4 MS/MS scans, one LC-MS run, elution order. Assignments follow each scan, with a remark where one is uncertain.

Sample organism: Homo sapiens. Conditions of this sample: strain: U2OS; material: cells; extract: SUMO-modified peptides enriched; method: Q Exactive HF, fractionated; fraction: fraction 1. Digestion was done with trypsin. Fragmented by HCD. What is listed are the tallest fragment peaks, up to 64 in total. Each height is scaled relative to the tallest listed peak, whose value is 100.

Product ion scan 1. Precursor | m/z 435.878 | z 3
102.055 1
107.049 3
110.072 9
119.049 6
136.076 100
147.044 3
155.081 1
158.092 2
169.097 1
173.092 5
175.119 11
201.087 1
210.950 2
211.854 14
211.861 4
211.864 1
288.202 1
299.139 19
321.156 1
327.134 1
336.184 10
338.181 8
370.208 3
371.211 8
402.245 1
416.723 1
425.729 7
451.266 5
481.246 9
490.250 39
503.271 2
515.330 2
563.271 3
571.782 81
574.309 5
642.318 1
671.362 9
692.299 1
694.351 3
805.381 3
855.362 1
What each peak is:
  102.06 immonium E
  136.08 immonium Y
  158.09 y1-NH3
  175.12 y1
  299.14 a2
  321.16 y2-NH3
  327.13 b2
  338.18 y2
  416.72 y6-H2O^2+
  425.73 y6^2+
  451.27 y3
  481.25 y7-H2O^2+
  490.25 y7^2+
  563.27 y8-NH3^2+
  571.78 y8^2+
  694.35 y5
  855.36 b6
Likeliest peptide: YYERNELYR [99%]
Protein match: RNA-binding protein 27 (RBM27, Q9P2N5) | Residues: 149-157 | Neutral mass: 1304.612 Da

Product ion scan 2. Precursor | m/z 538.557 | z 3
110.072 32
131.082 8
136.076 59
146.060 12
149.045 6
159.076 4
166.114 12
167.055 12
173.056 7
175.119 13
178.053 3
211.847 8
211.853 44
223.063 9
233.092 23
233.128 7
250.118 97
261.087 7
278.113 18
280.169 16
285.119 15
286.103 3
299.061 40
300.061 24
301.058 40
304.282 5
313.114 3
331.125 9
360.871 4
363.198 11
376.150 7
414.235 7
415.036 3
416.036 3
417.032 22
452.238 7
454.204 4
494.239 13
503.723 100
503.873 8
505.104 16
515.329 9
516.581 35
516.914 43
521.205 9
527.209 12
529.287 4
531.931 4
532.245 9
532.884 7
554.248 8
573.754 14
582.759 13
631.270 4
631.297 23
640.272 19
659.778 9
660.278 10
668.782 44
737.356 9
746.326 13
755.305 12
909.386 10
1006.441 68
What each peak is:
  110.07 immonium H
  131.08 int GT-CO
  136.08 immonium Y
  159.08 int GT
  173.06 int GD
  175.12 y1
  250.12 a2
  261.09 b2-NH3
  278.11 b2
  331.13 int GDGT
  363.20 y3
  376.15 int PYD
  494.24 y4
  503.72 y8^2+
  532.88 parent-NH3^3+
  554.25 y9^2+
  573.75 y10-H2O^2+
  582.76 y10^2+
  631.27 y11-H2O^2+
  631.30 y5
  640.27 y11^2+
  659.78 y12-H2O^2+
  660.28 y12-H2O^2+ isotope
  668.78 y12^2+
  746.33 y6
  909.39 y7
  1006.44 y8
Likeliest peptide: NYGDGTPYDHMTSR [99%]
Protein match: Transcription factor 4 (TCF4, P15884) | Residues: 70-83 | Neutral mass: 1612.649 Da

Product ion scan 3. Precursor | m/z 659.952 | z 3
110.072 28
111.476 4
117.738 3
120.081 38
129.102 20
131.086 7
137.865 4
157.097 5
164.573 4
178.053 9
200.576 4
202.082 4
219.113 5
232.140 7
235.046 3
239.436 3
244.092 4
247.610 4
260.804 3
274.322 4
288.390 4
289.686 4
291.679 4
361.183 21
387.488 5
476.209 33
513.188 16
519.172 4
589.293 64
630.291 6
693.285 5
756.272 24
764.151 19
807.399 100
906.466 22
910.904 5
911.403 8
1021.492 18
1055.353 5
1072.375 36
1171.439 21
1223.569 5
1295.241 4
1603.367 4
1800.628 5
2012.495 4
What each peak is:
  110.07 immonium H
  120.08 immonium F
  202.08 int NS
  219.11 int FA
  232.14 y2
  244.09 int NQ[+0.9840]
  361.18 y3
  476.21 y4
  513.19 b4
  589.29 y5
  756.27 b6
  807.40 y7
  906.47 y8
  1021.49 y9
  1055.35 b9-NH3
  1072.38 b9
  1171.44 b10
Likeliest peptide: HSC[+57.0215]QNQ[+0.9840]NSDVFALDEGR [55%]; else HSC[+57.0215]QN[+0.9840]QNSDVFALDEGR [40%]
The doubt is over which residue is modified.
Protein match: Zinc finger and BTB domain-containing protein 2 (ZBTB2, Q8N680) | Residues: 466-482 | Neutral mass: 1976.834 Da

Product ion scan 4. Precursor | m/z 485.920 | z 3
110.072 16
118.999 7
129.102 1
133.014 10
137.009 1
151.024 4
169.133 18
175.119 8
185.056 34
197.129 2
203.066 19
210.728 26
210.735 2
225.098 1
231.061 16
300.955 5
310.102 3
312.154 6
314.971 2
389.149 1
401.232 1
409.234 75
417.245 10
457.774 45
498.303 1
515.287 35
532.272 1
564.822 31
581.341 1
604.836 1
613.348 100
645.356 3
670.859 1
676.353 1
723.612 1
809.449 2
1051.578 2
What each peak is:
  169.13 int PV-CO
  175.12 y1
  197.13 int PV
  203.07 a2
  231.06 b2
  310.10 b3-H2O
  312.15 int DPV
  401.23 y6^2+
  409.23 y10^3+
  417.25 y3
  457.77 y7^2+
  498.30 int DLRL
  515.29 y8^2+
  532.27 y4
  564.82 y9^2+
  581.34 int PVDLR
  604.84 y10-NH3^2+
  613.35 y10^2+
  645.36 y5
  670.86 y11^2+
Likeliest peptide: DDPVDLRLDIER [99%]
Protein match: Thyroid hormone receptor-associated protein 3 (THRAP3, Q9Y2W1) | Residues: 712-723 | Neutral mass: 1454.738 Da